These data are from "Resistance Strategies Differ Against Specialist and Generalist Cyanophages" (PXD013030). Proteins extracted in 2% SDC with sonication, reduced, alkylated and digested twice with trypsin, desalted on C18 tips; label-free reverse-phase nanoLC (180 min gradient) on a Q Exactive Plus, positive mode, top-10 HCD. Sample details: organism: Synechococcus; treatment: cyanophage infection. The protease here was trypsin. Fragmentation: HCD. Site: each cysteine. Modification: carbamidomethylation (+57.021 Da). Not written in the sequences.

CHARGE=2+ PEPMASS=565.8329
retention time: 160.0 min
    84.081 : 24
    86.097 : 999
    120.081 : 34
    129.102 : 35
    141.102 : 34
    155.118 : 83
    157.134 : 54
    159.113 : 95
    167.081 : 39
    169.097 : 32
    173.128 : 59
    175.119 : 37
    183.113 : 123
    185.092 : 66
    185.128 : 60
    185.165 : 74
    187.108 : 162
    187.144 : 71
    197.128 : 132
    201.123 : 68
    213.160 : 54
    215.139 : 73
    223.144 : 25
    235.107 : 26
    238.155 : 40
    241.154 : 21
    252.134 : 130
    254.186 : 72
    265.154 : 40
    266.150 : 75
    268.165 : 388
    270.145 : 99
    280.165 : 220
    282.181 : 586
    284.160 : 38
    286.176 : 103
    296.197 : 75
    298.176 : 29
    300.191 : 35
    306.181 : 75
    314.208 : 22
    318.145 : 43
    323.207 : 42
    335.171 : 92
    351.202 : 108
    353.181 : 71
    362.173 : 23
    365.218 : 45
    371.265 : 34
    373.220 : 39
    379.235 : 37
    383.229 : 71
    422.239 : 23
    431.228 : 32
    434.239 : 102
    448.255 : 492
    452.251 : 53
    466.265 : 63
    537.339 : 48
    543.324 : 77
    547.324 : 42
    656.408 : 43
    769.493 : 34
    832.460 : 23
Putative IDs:
1. TLM[+15.9949]LLGIPTR (99%)
Mods: oxidation on M3
Calculated mass: 1129.6529 Da
Precursor mass error: -1.5 ppm
Observed mass: 1129.651 Da
Peak labels: y1 at 175.119, y3 at 373.220, y5 at 543.324, y6 at 656.408, y7 at 769.493, b2 at 215.139, b3 at 362.173, b2-18 at 197.128, b3-64 at 298.176, a2 at 187.144, GIP internal at 268.165, Imm-L/I at 86.097